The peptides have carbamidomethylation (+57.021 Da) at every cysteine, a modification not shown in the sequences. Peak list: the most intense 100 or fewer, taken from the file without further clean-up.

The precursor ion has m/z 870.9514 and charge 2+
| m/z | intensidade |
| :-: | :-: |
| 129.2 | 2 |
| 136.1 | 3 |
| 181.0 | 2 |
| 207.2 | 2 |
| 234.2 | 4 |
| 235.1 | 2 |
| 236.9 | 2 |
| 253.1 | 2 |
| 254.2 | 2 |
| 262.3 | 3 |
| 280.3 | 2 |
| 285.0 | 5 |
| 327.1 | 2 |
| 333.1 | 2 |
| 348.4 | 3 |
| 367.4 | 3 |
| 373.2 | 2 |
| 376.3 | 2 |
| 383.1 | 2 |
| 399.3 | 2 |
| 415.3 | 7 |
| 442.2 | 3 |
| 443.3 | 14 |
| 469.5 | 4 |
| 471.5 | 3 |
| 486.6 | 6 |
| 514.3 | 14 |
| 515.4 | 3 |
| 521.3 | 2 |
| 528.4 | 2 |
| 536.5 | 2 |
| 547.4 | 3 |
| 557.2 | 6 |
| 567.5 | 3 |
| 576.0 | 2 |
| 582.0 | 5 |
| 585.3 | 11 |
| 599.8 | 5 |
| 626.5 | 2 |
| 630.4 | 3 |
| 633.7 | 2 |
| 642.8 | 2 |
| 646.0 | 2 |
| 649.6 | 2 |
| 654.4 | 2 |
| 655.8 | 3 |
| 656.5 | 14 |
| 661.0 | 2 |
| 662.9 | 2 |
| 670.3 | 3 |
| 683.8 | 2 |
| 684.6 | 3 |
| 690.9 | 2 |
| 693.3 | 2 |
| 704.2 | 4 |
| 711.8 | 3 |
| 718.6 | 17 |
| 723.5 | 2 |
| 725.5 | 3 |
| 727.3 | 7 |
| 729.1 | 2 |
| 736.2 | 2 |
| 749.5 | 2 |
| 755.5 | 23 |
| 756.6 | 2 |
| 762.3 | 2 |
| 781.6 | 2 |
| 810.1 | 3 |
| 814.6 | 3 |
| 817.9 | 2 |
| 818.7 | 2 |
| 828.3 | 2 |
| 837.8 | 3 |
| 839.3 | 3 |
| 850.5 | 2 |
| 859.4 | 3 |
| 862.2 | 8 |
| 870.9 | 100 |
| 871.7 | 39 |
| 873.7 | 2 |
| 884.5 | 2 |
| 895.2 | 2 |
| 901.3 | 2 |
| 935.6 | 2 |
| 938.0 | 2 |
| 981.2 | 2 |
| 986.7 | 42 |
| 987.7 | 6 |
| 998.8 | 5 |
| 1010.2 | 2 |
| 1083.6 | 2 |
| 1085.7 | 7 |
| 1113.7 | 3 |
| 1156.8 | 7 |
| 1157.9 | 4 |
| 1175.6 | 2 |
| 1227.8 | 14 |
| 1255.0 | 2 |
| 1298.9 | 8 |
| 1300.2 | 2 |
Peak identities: 129.2 -> y1-H2O, 136.1 -> imm. Y, 207.2 -> a2, 234.2 -> y2, 376.3 -> y4, 415.3 -> a4, 443.3 -> b4, 514.3 -> b5, 515.4 -> b5 13C, 557.2 -> a6, 585.3 -> b6, 656.5 -> b7, 718.6 -> y15(2+), 755.5 -> b8, 756.6 -> b8 13C, 814.6 -> y8-H2O, 862.2 -> parent-H2O(2+), 986.7 -> y10, 987.7 -> y10 13C, 1085.7 -> y11, 1156.8 -> y12, 1157.9 -> y12 13C, 1227.8 -> y13, 1298.9 -> y14
Proposed peptide: AYAHAAAVPGDLVEAASK [confident]
Chemical formula: C77H121N21O25
Monoisotopic mass: 1739.8842 Da
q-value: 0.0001
Precursor neutral mass: 1739.888 Da
Residues the ladder does not order: A1-A3, P9-E14, S17-K18

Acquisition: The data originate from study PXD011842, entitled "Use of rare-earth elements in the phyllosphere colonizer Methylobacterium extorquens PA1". Sample origin: Methylorubrum extorquens PA1. Recorded for this sample: strain: PA1; material: bacterial cells. The sample was digested using trypsin. Instrument and fragmentation method: Orbitrap Fusion, HCD. MS2 resolution: low (0.5 m/z tolerance).